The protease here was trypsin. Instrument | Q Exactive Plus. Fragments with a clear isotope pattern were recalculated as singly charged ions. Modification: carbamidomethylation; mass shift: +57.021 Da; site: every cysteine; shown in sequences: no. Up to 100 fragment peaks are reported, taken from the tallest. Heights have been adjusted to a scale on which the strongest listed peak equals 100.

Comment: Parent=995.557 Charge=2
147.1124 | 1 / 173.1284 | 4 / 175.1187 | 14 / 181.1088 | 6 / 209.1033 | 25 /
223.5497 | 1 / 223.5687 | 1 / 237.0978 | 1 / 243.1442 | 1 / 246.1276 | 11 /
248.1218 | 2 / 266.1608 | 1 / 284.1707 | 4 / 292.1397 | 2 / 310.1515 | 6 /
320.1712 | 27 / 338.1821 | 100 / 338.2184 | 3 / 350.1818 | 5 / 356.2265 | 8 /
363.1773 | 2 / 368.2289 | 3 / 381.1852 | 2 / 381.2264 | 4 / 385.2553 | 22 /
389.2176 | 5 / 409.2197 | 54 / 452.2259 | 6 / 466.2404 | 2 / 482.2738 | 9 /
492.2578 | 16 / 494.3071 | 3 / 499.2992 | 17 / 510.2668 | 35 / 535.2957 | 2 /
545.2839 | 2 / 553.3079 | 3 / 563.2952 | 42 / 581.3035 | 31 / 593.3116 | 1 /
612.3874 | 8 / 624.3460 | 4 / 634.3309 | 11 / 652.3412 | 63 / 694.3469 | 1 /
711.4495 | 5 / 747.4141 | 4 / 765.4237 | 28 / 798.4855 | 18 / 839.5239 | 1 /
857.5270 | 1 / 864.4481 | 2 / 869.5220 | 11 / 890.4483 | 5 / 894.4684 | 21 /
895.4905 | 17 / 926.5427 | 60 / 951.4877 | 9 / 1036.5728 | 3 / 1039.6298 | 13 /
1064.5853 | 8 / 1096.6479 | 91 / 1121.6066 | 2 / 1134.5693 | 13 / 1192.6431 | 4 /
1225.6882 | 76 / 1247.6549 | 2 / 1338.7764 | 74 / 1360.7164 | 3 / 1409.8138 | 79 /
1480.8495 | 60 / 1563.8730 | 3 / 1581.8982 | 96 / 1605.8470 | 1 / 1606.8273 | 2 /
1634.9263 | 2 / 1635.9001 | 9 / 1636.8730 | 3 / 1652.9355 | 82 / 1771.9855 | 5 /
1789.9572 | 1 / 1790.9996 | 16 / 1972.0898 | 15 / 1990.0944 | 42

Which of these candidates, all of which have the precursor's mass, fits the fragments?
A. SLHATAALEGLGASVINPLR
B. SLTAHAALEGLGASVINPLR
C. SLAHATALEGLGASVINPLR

Answer: A
For the b and y ions, the match counts are 29 for A, 26 for B and 26 for C.

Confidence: firm
Interpreted peaks: 175.1187 (y1), 385.2553 (y3), 499.2992 (y4), 612.3874 (y5), 711.4495 (y6), 798.4855 (y7), 869.5220 (y8), 926.5427 (y9), 1039.6298 (y10), 1096.6479 (y11), 1225.6882 (y12), 1338.7764 (y13), 1409.8138 (y14), 1480.8495 (y15), 1581.8982 (y16), 1652.9355 (y17), 895.4905 (y18++), 338.1821 (b3), 409.2197 (b4), 510.2668 (b5), 581.3035 (b6), 652.3412 (b7), 765.4237 (b8), 894.4684 (b9), 951.4877 (b10), 1064.5853 (b11), 1121.6066 (b12), 1192.6431 (b13), 1605.8470 (b17), 368.2289 (y3-NH3), 482.2738 (y4-NH3), 1563.8730 (y16-H2O), 1634.9263 (y17-H2O), 1635.9001 (y17-NH3), 1771.9855 (y18-H2O), 320.1712 (b3-H2O), 492.2578 (b5-H2O), 563.2952 (b6-H2O), 634.3309 (b7-H2O), 747.4141 (b8-H2O), 1360.7164 (b15-H2O), 173.1284 (a2), 381.2264 (a4), 553.3079 (a6), 624.3460 (a7), 1036.5728 (a11), 181.1088 (HA-CO internal), 209.1033 (HA internal), 292.1397 (HAT-H2O internal), 310.1515 (HAT internal), 381.1852 (HATA internal)